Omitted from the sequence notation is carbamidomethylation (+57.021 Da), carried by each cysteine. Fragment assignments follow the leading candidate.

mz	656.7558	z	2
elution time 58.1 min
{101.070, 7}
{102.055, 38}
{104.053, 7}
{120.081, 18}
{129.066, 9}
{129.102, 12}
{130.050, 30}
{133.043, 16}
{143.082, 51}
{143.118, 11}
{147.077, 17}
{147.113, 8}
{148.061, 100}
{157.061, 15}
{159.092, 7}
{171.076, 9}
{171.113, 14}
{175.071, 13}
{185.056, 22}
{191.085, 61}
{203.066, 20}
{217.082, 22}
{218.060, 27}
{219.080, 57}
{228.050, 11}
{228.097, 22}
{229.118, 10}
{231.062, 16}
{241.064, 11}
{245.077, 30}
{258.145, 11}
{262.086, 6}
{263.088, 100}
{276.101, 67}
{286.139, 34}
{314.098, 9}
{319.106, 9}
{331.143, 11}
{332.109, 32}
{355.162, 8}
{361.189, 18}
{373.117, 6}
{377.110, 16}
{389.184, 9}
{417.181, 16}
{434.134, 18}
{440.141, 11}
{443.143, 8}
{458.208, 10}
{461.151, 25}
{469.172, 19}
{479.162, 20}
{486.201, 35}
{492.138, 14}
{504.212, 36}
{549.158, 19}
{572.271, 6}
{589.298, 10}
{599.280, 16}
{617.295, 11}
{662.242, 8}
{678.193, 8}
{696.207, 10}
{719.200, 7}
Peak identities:
ion	m/z
y1 +E	148.061
y2 +D	263.088
y4 +TD	479.162
y6 +GC	696.207
b2 +SM	219.080
b3 +G	276.101
b4 +L	389.184
b5 +D	504.212
b6 +L	617.295
y1-H2O	130.050
y2-H2O	245.077
y4-H2O	461.151
b5-H2O	486.201
b6-H2O	599.280
a2	191.085
a4	361.189
a6	589.298
GL-CO internal	143.118
GL internal	171.113
DD-CO internal	203.066
TD internal	217.082
GC internal	218.060
LD internal	229.118
DD internal	231.062
CT internal	262.086
GLD internal	286.139
TDD-H2O internal	314.098
GCT internal	319.106
LGC internal	331.143
TDD internal	332.109
CTD internal	377.110
MGLD internal	417.181
GCTD internal	434.134
CTDD internal	492.138
imm E	102.055
imm M	104.053
imm C(cam)	133.043
Proposed peptide: SMGLDLGCTDDE
Match confidence: secure
Chemical formula: C50H81N13O24S2
Calculated mass: 1311.4959 Da
Mass error: +0.9 ppm
Intensity explained: 74%
Bonds covered: 8 of 11
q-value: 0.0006
Protein's organism: Sordaria macrospora
Precursor neutral mass: 1311.497 Da
Order not fixed by the main ion series: S1-M2, G7-C8, T9-D10

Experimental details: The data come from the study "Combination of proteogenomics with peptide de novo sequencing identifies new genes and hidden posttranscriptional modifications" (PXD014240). organism=Sordaria macrospora. Sample details: strain: R19027 (wild type); genotype: wild type; genome: PRJNA391581; material: mycelium; time: 7 days; medium: BMM liquid medium; method: trypsin digestion, pH 8. Digestion protease: trypsin.